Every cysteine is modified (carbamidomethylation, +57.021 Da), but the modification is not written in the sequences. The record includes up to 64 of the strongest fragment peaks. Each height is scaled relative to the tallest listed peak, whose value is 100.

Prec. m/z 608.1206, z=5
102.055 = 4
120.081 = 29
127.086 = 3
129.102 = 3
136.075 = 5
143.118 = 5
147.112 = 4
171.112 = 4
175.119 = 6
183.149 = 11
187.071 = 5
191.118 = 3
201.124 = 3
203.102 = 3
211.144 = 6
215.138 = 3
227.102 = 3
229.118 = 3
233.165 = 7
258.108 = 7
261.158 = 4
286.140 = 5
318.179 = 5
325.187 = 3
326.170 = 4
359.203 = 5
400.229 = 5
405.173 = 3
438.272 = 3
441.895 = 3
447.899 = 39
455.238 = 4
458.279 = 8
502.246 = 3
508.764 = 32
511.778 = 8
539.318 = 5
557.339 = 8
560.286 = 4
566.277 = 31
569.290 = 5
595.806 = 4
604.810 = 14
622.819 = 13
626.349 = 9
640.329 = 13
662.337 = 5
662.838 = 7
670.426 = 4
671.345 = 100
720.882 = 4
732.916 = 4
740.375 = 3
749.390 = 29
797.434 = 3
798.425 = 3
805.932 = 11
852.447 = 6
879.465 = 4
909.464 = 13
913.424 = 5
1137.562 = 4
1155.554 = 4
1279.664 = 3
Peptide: LPVQTSPEGLDAAFIGVPLDTGTSNRPGAR, 98%
Molecular formula: C132H214N38O44 | Calculated monoisotopic mass: 3035.5676 Da | Matched intensity: 77% | From protein: Guanidino acid hydrolase, mitochondrial (AGMAT, Q9BSE5) | Position in protein: 62-91 | Species: Homo sapiens
Fragment ions: 102.055 = imm. E, 120.081 = imm. F, 143.118 = int. GL-CO, 171.112 = int. GL, 175.119 = y1, 183.149 = a2, 187.071 = int. EG, 201.124 = int. LD-CO, 211.144 = b2, 227.102 = int. PE, 229.118 = int. LD, 233.165 = int. FI-CO, 258.108 = int. DAA, 261.158 = int. FI, 286.140 = int. TSP, 318.179 = int. FIG, 325.187 = int. PVQ, 326.170 = int. PLD, 400.229 = y4, 405.173 = int. DAAF, 438.272 = b4, 447.899 = y13 3+, 455.238 = int. SNRP, 508.764 = y10 2+, 539.318 = b5, 566.277 = y11 2+, 622.819 = y12 2+, 626.349 = b6, 662.337 = y13-H2O 2+, 662.838 = y13-NH3 2+, 671.345 = y13 2+, 720.882 = y14 2+, 740.375 = y7-NH3, 749.390 = y15 2+, 805.932 = y16 2+, 852.447 = b8, 879.465 = y17 2+, 909.464 = b9

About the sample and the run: Source species: Homo sapiens. The sample: material: colorectal tissue, microdissected cells (FFPE); clinical group: adenoma. Cleaved with trypsin. Fragmentation technique: HCD.